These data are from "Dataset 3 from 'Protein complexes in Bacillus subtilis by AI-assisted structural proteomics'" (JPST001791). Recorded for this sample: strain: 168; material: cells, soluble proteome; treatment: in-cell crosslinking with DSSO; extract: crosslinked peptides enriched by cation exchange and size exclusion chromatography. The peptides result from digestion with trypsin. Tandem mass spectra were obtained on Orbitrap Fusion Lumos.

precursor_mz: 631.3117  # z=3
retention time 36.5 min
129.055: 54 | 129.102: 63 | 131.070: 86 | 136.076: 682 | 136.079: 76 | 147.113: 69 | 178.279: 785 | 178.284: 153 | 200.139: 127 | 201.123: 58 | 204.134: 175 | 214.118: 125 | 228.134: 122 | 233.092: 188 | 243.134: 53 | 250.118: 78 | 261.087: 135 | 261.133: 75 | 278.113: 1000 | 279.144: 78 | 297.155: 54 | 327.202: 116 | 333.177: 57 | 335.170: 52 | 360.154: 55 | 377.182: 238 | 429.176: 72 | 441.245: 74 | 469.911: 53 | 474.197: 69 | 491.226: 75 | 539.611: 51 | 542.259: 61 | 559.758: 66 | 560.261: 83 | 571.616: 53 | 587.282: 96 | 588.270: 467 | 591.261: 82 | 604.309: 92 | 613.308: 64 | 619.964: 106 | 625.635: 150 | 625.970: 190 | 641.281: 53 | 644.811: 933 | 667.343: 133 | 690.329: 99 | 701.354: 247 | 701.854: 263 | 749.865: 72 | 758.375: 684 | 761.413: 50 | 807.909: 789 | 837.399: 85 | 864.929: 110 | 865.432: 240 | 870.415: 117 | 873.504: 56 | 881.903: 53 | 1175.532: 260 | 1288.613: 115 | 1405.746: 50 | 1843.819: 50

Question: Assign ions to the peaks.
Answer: 147.113 [y(1)], 204.134 [y(2)], 333.177 [y(3)], 591.261 [y(5)], 690.329 [y(6)], 837.399 [y(7)], 559.758 [y(10)²⁺], 1175.532 [y(11)], 588.270 [y(11)²⁺], 1288.613 [y(12)], 644.811 [y(12)²⁺], 701.354 [y(13)²⁺], 758.375 [y(14)²⁺], 807.909 [y(15)²⁺], 864.929 [y(16)²⁺], 278.113 [b(2)], 377.182 [b(3)], 491.226 [b(4)], 604.309 [b(5)], 129.102 [y(1)-H2O], 749.865 [y(14)-NH3²⁺], 261.087 [b(2)-NH3], 360.154 [b(3)-NH3], 474.197 [b(4)-NH3], 587.282 [b(5)-NH3], 250.118 [a(2)], 625.635 [p-NH3³⁺], 200.139 [internal NI-CO], 214.118 [internal NV], 228.134 [internal NI], 327.202 [internal VNI], 441.245 [internal NVNI], 136.076 [Y immonium], 560.261 [y(10)²⁺+i], 625.970 [p-NH3³⁺+i], 701.854 [y(13)²⁺+i]

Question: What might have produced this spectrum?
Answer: YNVNIIGGSHFVEEEGK, confident

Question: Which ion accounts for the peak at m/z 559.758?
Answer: At m/z 559.758: y(10)²⁺, corresponding to the last 10 residues (GSHFVEEEGK), charge 2+.

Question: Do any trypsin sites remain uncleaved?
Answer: None were missed.

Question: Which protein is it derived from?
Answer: Probable hydrolase YhcX (yhcX, P54608), residues 310 to 326.